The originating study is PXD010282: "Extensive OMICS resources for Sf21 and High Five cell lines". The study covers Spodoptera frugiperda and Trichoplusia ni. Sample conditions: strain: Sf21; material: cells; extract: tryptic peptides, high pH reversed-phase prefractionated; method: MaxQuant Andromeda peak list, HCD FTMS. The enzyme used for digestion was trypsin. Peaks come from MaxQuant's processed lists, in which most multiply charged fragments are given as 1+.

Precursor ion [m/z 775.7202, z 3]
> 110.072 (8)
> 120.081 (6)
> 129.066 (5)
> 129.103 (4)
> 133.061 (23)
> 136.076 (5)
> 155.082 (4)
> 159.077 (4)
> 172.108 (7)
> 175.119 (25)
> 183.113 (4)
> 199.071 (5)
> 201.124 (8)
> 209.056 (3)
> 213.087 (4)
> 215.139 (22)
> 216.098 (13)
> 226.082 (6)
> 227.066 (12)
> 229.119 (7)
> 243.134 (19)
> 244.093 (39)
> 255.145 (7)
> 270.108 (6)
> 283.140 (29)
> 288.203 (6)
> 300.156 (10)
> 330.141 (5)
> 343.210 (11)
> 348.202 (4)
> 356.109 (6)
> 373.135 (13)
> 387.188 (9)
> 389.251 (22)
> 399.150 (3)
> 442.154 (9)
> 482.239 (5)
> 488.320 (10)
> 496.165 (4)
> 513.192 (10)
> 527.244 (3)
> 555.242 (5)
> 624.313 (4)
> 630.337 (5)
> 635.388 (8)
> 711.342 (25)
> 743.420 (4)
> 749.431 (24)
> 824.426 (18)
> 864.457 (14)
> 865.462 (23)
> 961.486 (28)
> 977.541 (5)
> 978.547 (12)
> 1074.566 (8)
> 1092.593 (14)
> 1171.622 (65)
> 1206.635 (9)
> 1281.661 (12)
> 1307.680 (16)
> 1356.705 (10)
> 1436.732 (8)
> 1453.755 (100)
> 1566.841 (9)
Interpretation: DQESAIDIPGQPLHISAAYSGR, 99%
Explained intensity: 63%
Bond coverage: 13 of 21
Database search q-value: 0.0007
Residues whose order the peaks leave open: D1-Q2, S4-D7, G10-Q11, Y19-G21
Ions assigned: 175.12 -> y1, 482.24 -> y4, 624.31 -> y6, 711.34 -> y7, 824.43 -> y8, 961.49 -> y9, 1074.57 -> y10, 1171.62 -> y11, 1356.71 -> y13, 1453.76 -> y14, 1566.84 -> y15, 244.09 -> b2, 373.14 -> b3, 1281.66 -> y12-18, 1436.73 -> y14-17, 226.08 -> b2-18, 227.07 -> b2-17, 356.11 -> b3-17, 442.15 -> b4-18, 513.19 -> b5-18, 216.10 -> a2, 155.08 -> internal PG, 159.08 -> internal SA, 183.11 -> internal IS-18, 201.12 -> internal IS, 229.12 -> internal ID, 283.14 -> internal PGQ, 300.16 -> internal AID, 348.20 -> internal PLH, 387.19 -> internal SAID, 630.34 -> internal PGQPLH, 110.07 -> immonium H, 136.08 -> immonium Y